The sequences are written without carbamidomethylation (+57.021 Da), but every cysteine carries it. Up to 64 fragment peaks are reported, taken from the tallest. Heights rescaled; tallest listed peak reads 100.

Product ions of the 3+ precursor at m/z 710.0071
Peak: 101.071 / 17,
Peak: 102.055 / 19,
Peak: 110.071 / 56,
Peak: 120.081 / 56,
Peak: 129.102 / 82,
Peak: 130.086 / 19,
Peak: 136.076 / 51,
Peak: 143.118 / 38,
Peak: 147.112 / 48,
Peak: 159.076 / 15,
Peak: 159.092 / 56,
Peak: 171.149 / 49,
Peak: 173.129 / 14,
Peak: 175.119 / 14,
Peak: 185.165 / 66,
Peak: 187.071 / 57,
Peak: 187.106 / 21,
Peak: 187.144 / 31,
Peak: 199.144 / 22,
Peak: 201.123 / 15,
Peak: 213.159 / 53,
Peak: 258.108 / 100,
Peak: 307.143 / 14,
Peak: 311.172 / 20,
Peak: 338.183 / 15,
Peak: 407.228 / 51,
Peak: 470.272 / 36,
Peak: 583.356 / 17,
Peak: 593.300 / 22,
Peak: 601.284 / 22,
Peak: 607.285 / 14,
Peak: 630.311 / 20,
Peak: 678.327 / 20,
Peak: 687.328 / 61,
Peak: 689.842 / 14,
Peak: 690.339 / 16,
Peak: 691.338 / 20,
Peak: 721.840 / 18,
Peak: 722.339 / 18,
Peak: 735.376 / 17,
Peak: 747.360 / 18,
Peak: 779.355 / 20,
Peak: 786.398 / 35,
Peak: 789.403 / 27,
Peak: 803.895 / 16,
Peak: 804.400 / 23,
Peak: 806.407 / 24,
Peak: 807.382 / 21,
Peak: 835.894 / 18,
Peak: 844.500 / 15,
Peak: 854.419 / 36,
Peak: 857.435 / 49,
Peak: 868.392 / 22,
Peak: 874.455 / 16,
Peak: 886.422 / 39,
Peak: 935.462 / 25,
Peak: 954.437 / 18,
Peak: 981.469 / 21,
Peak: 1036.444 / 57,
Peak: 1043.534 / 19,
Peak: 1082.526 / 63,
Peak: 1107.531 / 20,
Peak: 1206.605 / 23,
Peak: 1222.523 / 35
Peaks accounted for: b3 (258.11); y1-18 (129.10); y9 (1082.53); b2 (187.07); immonium F (120.08); immonium Y (136.08); y3 (407.23); y1 (147.11); y16(2+) (886.42); y16-64(2+) (854.42); y8 (935.46); y7 (806.41); y15-64(2+) 13C (804.40); y14(2+) (779.36); immonium E (102.06); y1-17 (130.09); y13(2+) 13C (722.34); y15(2+) (835.89); y13(2+) (721.84); y6 (735.38); y15-64(2+) (803.90); y13-64(2+) 13C (690.34); a2 (159.08); y13-64(2+) (689.84)
Likeliest peptide: ADAVTLDGGM(ox)VFEAGRDPYK (prob. 0.99)
Share of listed intensity explained: 43%; Backbone bonds with an ion: 12 of 19; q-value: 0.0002; Measured neutral mass: 2126.999 Da

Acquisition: Digestion: trypsin. The data come from Orbitrap Exploris 480.